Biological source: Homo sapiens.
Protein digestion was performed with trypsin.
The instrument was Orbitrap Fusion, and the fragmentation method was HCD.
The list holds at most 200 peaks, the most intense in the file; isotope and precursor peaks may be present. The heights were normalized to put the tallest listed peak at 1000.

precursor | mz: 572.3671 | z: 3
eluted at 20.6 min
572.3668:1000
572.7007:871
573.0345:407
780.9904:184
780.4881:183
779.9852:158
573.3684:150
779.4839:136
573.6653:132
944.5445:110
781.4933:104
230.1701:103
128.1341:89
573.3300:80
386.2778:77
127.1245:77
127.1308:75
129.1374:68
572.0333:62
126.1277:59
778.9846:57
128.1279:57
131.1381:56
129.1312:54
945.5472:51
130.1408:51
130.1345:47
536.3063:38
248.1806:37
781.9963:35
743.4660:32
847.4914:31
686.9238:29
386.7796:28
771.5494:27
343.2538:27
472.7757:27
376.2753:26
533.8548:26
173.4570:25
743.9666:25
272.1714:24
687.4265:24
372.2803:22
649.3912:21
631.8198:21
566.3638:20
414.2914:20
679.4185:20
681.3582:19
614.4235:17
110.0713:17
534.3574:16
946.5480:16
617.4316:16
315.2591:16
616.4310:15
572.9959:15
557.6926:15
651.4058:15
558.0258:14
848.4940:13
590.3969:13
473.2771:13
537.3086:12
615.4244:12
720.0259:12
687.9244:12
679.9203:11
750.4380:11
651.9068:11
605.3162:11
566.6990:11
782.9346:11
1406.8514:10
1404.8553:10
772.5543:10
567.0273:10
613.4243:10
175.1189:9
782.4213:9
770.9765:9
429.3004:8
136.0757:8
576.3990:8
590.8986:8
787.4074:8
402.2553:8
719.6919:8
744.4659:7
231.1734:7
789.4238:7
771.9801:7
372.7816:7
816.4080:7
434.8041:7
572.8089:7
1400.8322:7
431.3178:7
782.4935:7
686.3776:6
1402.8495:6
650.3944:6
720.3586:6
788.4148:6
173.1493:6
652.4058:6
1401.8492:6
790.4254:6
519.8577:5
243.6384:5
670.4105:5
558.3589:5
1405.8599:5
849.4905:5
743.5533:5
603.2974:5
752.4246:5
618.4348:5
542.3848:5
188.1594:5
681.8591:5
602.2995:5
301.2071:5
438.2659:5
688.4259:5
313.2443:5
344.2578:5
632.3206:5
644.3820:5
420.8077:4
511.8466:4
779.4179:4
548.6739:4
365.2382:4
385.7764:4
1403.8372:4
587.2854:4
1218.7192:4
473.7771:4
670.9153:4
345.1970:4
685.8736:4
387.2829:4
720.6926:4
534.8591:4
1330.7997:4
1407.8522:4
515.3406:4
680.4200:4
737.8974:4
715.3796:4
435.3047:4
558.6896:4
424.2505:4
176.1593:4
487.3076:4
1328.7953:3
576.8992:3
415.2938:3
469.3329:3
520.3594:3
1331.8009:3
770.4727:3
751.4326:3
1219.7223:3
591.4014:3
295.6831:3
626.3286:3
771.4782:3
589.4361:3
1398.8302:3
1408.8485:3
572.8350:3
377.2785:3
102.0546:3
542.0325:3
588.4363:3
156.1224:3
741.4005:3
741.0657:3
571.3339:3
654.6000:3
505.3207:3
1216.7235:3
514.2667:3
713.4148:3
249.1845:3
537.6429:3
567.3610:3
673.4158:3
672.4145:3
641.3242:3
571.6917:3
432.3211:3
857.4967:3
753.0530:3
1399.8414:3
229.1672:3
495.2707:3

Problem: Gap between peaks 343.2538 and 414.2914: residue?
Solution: Subtraction gives 71.0376, which matches the residue mass of alanine (A) (71.0371).

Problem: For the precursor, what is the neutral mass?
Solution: Applying (m/z − 1.00728) × 3 yields 1714.079 Da.

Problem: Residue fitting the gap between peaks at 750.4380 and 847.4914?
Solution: Taking the difference yields 97.0534, in agreement with proline (P), residue mass 97.0528.

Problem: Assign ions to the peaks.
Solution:
- 376.2753: y1 +K(tmt)
- 536.3063: y2 +C(cam)
- 649.3912: y3 +I
- 750.4380: y4 +T
- 847.4914: y5 +P
- 424.2505: y5^2+
- 944.5445: y6 +P
- 472.7757: y6^2+
- 651.4058: y7^2+ +K(tmt)
- 686.9238: y8^2+ +A
- 343.2538: b1 +(tmt)-L
- 414.2914: b2 +A
- 771.5494: b3 +K(tmt)
- 386.2778: b3^2+
- 434.8041: b4^2+ +P
- 533.8548: b6^2+ +PT
- 590.3969: b7^2+ +I
- 670.4105: b8^2+ +C(cam)
- 315.2591: a1
- 743.5533: a3
- 566.3638: precursor-H2O^3+
- 572.3668: precursor^3+
- 230.1701: whole tag
- 126.1277: reporter
- 127.1245: reporter
- 127.1308: reporter
- 128.1279: reporter
- 128.1341: reporter
- 129.1312: reporter
- 129.1374: reporter
- 130.1345: reporter
- 130.1408: reporter
- 131.1381: reporter
- 231.1734: whole tag isotope
- 344.2578: b1 isotope
- 377.2785: y1 isotope
- 386.7796: b3^2+ isotope
- 387.2829: b3^2+ 2nd isotope
- 415.2938: b2 isotope
- 435.3047: b4^2+ isotope
- 473.2771: y6^2+ isotope
- 473.7771: y6^2+ 2nd isotope
- 534.3574: b6^2+ isotope
- 534.8591: b6^2+ 2nd isotope
- 537.3086: y2 isotope
- 566.6990: precursor-H2O^3+ isotope
- 572.7007: precursor^3+ isotope
- 590.8986: b7^2+ isotope
- 591.4014: b7^2+ 2nd isotope
- 650.3944: y3 isotope
- 651.9068: y7^2+ isotope
- 652.4058: y7^2+ 2nd isotope
- 670.9153: b8^2+ isotope
- 687.4265: y8^2+ isotope
- 687.9244: y8^2+ 2nd isotope
- 688.4259: y8^2+ 3rd isotope
- 772.5543: b3 isotope
- 848.4940: y5 isotope
- 849.4905: y5 2nd isotope
- 945.5472: y6 isotope
- 946.5480: y6 2nd isotope

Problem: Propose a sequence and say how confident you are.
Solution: (tmt)-LAK(tmt)PPTIC(cam)K(tmt) - firm

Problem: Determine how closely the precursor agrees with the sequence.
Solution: Referenced to the computed m/z of 572.3667, the error is +0.6 ppm.